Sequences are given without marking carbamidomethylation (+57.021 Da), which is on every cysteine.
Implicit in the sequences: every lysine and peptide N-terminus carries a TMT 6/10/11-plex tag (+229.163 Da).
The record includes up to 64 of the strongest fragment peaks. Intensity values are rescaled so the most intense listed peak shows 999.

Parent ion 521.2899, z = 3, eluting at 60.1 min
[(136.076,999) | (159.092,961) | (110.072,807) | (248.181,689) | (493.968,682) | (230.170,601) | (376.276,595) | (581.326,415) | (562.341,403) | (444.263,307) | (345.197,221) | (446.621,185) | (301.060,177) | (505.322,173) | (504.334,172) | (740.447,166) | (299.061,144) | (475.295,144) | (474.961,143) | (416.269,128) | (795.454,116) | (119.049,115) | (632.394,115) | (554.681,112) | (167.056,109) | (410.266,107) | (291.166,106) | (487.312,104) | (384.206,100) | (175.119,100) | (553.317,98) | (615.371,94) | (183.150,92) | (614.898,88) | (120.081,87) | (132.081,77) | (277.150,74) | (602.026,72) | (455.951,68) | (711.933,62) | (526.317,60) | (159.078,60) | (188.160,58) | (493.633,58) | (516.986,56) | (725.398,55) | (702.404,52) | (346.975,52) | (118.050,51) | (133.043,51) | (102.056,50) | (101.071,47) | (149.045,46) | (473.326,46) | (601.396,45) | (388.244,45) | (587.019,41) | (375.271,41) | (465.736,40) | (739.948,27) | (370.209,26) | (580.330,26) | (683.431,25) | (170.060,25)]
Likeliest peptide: N(deam)VHWYQQK
Match probability: 0.99
PTMs: deamidation on N1
Monoisotopic mass: 1560.8455 Da
Intensity explained: 53%
Backbone bonds with an ion: 7 of 7
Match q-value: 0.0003
Protein: Ig-like domain-containing protein (A0ABI7ZW30)
Protein positions: 74-81
Species: Felis catus
Measured neutral mass: 1560.848 Da
Stretches of unproven order: none
Fragment assignments: 101.071: imm(Q), 110.072: imm(H), 136.076: imm(Y), 159.092: imm(W), 230.170: tag ion, 291.166: b3++, 345.197: b1+, 376.276: y1+, 384.206: b4++, 416.269: a2+, 444.263: b2+, 465.736: b5++, 487.312: y2-NH3+, 504.334: y2+, 581.326: b3+, 615.371: y3-NH3+, 632.394: y3+, 795.454: y4+

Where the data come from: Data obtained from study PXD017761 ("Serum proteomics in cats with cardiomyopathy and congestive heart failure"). The sample analysed here came from Felis catus. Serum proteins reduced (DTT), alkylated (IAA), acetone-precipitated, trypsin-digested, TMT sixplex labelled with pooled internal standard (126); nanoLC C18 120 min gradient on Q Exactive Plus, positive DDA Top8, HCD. Sample conditions: material: serum. Proteins were digested with trypsin.